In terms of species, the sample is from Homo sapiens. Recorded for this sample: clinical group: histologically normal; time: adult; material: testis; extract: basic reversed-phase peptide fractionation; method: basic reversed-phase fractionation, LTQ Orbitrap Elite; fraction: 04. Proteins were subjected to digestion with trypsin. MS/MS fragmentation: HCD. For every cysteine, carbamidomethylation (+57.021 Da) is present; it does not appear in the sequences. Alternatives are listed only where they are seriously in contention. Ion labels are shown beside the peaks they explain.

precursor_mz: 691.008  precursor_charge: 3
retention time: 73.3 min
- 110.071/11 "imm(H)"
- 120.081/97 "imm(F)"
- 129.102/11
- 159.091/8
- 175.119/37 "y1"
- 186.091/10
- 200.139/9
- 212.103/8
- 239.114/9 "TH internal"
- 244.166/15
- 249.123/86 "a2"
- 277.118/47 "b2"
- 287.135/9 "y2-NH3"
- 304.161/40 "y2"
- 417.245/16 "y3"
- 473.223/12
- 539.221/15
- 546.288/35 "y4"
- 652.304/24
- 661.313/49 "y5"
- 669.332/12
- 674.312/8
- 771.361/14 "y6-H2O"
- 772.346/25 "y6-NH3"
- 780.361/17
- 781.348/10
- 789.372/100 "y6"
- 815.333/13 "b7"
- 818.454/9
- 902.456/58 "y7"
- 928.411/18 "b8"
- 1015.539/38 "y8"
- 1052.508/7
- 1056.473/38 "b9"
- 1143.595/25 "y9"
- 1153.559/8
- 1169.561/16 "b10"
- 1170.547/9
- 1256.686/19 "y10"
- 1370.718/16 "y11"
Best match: FEADTHNLQIIQDELER
Chance of being right: 0.99
Modified residues: none
Monoisotopic mass: 2070.0018 Da
Bond coverage: 12 of 16
Organism: Homo sapiens
Precursor neutral mass: 2070.002 Da
Order taken from the database: F1-E2, A3-H6